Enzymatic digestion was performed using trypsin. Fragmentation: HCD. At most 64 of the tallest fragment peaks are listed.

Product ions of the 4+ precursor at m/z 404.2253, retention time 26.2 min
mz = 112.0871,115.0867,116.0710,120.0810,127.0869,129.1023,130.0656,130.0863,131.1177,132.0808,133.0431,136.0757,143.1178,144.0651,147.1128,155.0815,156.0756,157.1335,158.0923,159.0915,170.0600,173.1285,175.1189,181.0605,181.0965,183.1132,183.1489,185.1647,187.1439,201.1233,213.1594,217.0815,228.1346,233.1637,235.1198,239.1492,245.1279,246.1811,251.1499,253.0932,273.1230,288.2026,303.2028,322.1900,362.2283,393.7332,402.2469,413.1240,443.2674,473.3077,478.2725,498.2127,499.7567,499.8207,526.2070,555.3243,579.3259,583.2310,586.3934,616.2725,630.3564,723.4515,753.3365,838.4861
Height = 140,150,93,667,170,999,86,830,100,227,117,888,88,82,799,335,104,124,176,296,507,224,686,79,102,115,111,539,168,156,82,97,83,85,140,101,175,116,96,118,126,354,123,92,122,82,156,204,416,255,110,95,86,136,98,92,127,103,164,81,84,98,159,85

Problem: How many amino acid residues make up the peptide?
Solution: It contains 14 residues.

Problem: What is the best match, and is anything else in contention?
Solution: DERSQIVRVEGGLR
Conf.: near certain
Competing matches: -

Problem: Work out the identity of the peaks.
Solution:
112.09: immonium R-NH3
158.09: y1-NH3
175.12: y1
217.08: a2
288.20: y2
393.73: y7++
402.25: y4
443.27: y8++
555.32: y10-NH3++
616.27: b5
630.36: y6